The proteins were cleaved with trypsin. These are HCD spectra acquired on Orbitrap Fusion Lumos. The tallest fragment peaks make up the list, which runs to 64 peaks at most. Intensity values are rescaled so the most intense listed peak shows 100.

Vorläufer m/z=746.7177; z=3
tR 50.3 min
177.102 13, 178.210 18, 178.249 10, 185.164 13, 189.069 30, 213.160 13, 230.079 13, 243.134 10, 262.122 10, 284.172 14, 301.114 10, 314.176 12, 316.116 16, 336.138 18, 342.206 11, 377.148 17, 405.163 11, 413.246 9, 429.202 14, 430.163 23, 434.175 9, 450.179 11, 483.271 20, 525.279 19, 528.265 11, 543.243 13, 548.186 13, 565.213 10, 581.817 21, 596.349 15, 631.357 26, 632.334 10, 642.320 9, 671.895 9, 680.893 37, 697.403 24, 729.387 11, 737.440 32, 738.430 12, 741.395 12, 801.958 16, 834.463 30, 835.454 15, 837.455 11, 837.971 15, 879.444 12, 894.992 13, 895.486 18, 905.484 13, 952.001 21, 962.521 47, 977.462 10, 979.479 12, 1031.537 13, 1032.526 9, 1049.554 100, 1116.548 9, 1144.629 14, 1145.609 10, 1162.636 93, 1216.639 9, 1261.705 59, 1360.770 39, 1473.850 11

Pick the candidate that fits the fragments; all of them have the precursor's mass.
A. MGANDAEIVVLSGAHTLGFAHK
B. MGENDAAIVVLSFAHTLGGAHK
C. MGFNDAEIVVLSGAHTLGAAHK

The answer is MGFNDAEIVVLSGAHTLGAAHK, option C. Matches among the b and y ions: 2 for A, 2 for B and 25 for C.

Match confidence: 0.99
Peaks accounted for: 185.16 = int IV-CO | 189.07 = b2 | 213.16 = int IV | 230.08 = int ND | 243.13 = int EI | 284.17 = y2 | 301.11 = int NDA | 316.12 = int DAE | 336.14 = b3 | 342.21 = int EIV | 377.15 = int FND | 429.20 = int DAEI | 450.18 = b4 | 483.27 = y5 | 525.28 = y11++ | 548.19 = b5-NH3 | 565.21 = b5 | 581.82 = y12++ | 596.35 = y6 | 631.36 = y13++ | 671.90 = y14-H2O++ | 680.89 = y14++ | 697.40 = y7 | 737.44 = y15++ | 801.96 = y16++ | 834.46 = y8 | 837.46 = y17++ | 894.99 = y18++ | 895.49 = y18++ isotope | 905.48 = y9 | 952.00 = y19++ | 962.52 = y10 | 1031.54 = y11-H2O | 1032.53 = y11-NH3 | 1049.55 = y11 | 1144.63 = y12-H2O | 1145.61 = y12-NH3 | 1162.64 = y12 | 1261.71 = y13 | 1360.77 = y14 | 1473.85 = y15